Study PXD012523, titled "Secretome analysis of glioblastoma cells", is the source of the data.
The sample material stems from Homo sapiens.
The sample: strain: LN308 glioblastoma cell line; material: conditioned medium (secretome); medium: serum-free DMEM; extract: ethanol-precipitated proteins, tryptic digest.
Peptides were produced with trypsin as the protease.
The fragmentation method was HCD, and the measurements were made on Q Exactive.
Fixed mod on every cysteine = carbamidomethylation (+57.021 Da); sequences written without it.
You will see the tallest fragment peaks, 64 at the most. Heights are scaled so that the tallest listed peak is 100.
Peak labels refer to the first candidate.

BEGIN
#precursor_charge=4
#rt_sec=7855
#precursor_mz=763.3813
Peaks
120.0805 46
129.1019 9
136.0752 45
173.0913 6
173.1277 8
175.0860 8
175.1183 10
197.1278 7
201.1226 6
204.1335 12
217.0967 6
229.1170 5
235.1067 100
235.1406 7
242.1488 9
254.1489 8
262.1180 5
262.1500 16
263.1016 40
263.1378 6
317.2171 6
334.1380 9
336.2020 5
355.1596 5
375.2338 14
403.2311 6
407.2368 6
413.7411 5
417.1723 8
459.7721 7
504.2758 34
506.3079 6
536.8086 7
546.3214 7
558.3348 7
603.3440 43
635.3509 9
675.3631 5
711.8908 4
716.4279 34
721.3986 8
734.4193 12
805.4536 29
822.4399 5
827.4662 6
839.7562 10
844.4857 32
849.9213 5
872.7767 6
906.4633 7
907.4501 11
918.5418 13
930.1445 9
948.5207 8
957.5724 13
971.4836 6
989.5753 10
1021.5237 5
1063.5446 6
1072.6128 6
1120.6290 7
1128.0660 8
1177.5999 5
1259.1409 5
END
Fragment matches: 204.13: y2; 317.22: y3; 546.32: y6; 675.36: y7; 822.44: y8; 1021.52: y10; 849.92: y16++; 971.48: y18++; 1063.54: y20++; 1128.07: y21++; 1177.60: y22++; 1259.14: y23++; 839.76: y23+++; 872.78: y24+++; 906.46: y25+++; 930.14: y26+++; 263.10: b2; 334.14: b3; 129.10: y1-H2O; 417.17: b4-H2O; 235.11: a2; 173.09: AT internal; 173.13: TV-CO internal; 201.12: TV internal; 229.12: VE internal; 242.15: ALG internal; 263.14: VY internal; 120.08: immonium F; 136.08: immonium Y
Best match: DFATVYVEAIKDSGRDYVAQFEASALGK
Assignment confidence: 0.99
Modified residues: none
Theoretical neutral mass: 3049.5033 Da
Explained intensity: 49%
Bonds covered: 15 of 27
From protein: Apolipoprotein A-I (APOA1, P15497)
Species: Bos taurus
Precursor neutral mass: 3049.496 Da